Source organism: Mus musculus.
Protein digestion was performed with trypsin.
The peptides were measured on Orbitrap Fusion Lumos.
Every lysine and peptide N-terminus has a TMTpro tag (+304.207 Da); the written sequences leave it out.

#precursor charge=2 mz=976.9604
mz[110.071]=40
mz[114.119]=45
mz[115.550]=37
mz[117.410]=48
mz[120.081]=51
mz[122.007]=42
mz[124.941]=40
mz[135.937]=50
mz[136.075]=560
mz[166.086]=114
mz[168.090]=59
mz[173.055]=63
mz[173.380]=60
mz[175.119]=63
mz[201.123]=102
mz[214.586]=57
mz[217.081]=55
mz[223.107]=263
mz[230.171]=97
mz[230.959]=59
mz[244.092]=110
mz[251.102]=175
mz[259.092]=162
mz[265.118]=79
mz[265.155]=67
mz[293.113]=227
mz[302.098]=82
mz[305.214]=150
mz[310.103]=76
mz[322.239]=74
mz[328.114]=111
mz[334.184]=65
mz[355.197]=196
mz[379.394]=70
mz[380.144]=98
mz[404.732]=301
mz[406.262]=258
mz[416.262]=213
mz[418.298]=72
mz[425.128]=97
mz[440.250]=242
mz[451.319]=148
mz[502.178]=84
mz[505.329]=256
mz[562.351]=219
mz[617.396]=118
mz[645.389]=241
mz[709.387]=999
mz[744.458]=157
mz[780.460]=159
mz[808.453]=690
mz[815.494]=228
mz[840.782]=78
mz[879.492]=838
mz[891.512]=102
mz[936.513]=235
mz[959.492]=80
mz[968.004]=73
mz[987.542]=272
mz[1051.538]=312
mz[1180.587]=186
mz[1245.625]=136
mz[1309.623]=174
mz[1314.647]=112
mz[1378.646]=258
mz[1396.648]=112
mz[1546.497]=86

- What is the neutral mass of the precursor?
  The expression (m/z − 1.00728) × 2 evaluates to 1951.906 Da.

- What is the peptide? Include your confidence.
    TVGM[Oxidation]VAGDEESYEVF: 0.99

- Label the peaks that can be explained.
  b4 (709.387) | b6 (879.492) | b5 (808.453) | imm. Y (136.075) | b8 (1051.538) | b8-CH4SO (987.542) | internal-SY-CO (223.107) | b11-H2O (1378.646) | b1 (406.262) | b2 (505.329) | b4-CH4SO (645.389) | b7 (936.513) | b6-CH4SO (815.494) | internal-YE (293.113) | b3 (562.351) | b9 (1180.587) | internal-SY (251.102) | b10 (1309.623) | internal-EE (259.092) | a5 (780.460) | b5-CH4SO (744.458) | cleaved tag (305.214) | b10-CH4SO (1245.625) | y1 (166.086) | b11 (1396.648) | internal-AGD (244.092) | internal-ESY (380.144) | internal-GDE (302.098) | internal-YE-CO (265.118) | y2 (265.155) | internal-GD (173.055) | internal-ES (217.081) | imm. F (120.081)

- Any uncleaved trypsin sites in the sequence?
  Missed cleavages: none.

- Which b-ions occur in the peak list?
  b1, b2, b3, b4, b5, b6, b7, b8, b9, b10 and b11.

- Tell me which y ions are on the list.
  y1 and y2.

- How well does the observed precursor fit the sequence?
  Taking 976.9596 as the calculated m/z, the error equals +0.9 ppm.